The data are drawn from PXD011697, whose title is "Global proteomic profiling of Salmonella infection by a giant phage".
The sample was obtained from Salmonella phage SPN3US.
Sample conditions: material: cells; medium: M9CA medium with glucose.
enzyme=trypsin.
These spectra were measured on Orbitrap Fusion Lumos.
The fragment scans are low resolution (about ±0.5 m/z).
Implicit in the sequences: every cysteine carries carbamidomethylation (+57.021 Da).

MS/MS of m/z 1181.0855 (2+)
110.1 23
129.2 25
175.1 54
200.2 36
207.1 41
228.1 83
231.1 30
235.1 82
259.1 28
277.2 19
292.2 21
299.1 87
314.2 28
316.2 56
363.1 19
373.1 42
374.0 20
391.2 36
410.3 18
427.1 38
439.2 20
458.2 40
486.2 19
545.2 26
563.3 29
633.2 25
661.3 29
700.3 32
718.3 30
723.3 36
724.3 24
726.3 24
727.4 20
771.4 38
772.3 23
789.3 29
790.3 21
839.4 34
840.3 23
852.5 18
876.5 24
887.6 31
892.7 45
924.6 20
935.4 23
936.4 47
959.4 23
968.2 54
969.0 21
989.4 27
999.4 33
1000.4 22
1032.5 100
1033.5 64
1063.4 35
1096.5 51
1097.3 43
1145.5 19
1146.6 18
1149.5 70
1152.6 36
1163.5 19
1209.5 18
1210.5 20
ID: LNAQPHGASLYLPM[+15.9949]EGLNTYR (prob. 65%) / INAQPHGASLYLPM[+15.9949]EGLNTYR (prob. 35%)
I/L variants: identical fragment masses.
Measured neutral mass: 2360.156 Da
Peak labels (top candidate): 110.1 [H immonium] | 175.1 [y1] | 200.2 [a2] | 228.1 [b2] | 299.1 [b3] | 410.3 [b4-NH3] | 427.1 [b4] | 439.2 [y3] | 661.3 [b6] | 700.3 [b7-H2O] | 718.3 [b7] | 723.3 [y6] | 771.4 [b8-H2O] | 789.3 [b8] | 852.5 [y7] | 876.5 [b9] | 968.2 [y17++] | 989.4 [b10] | 999.4 [y8] | 1000.4 [y8 13C] | 1096.5 [y9] | 1097.3 [y9 13C] | 1152.6 [b11] | 1209.5 [y10]